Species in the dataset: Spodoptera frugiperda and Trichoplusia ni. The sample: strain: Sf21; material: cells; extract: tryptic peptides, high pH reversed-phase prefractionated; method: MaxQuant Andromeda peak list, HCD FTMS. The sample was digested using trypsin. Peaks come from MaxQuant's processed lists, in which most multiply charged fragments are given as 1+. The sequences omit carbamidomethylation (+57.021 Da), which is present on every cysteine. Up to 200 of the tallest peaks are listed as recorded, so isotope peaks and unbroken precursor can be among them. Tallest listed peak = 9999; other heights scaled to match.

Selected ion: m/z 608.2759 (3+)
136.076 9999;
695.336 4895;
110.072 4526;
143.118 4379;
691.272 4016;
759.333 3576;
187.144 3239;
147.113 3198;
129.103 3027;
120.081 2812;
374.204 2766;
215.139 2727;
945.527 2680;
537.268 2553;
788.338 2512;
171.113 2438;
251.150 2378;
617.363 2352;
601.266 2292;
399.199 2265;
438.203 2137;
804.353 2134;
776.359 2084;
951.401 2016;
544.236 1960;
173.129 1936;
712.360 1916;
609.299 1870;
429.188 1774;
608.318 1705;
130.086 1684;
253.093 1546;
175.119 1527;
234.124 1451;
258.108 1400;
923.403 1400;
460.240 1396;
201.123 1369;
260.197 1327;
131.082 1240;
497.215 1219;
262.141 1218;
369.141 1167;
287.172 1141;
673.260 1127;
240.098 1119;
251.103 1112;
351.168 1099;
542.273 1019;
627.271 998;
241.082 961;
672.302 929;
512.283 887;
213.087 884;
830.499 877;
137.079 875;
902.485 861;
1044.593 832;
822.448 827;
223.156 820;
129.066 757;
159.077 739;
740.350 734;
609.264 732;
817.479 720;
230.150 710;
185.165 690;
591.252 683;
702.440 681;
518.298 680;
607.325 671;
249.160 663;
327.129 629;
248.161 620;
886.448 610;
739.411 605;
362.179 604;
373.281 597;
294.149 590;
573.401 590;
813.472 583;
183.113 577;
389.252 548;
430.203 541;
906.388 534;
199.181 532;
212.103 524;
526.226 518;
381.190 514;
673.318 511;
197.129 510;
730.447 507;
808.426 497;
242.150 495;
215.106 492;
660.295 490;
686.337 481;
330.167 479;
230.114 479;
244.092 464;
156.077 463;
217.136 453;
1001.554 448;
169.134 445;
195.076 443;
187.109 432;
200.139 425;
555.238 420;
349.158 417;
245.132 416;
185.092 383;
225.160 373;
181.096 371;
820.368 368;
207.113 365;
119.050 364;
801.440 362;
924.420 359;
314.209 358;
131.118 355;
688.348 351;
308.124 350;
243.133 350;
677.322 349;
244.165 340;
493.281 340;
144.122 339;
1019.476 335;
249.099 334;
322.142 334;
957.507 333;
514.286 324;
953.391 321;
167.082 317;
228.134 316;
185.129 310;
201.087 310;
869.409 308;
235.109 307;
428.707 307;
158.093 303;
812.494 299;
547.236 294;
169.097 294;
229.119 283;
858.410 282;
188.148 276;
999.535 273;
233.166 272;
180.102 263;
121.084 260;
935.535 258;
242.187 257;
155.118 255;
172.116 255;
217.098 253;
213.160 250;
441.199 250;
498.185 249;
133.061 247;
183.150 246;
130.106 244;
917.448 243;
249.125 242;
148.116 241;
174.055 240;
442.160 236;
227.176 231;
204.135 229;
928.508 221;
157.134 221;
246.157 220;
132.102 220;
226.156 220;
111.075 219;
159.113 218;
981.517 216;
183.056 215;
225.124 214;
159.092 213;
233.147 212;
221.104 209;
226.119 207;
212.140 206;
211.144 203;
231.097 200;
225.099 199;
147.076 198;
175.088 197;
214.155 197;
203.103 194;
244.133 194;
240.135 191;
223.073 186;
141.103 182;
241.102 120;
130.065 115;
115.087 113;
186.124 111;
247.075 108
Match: YQHLMDYLSAYSGM[Oxidation]K
Confidence: 99%
Modifications: oxidation on M14 | Error: -0.4 ppm | Measured neutral mass: 1821.806 Da | Residues whose order the peaks leave open: Y1-H3
Fragment ions: imm H 110.072 | imm H iso1 111.075 | y1-H2O 129.103 | y1-NH3 130.086 | y1-H2O iso1 130.106 | imm Y 136.076 | imm Y iso1 137.079 | y1 147.113 | y1 iso1 148.116 | y2-CH4SO 230.150 | y3-CH4SO 287.172 | y2 294.149 | internal YSG 308.124 | internal SAY 322.142 | y3 351.168 | y4-CH4SO 374.204 | b3 429.188 | y4 438.203 | internal HLMD 497.215 | y5-CH4SO 537.268 | b4 542.273 | y5 601.266 | y6 672.302 | b5 673.318 | y7-CH4SO 695.336 | y7 759.333 | b6 788.338 | y8-CH4SO 808.426 | a7 923.403 | b7 951.401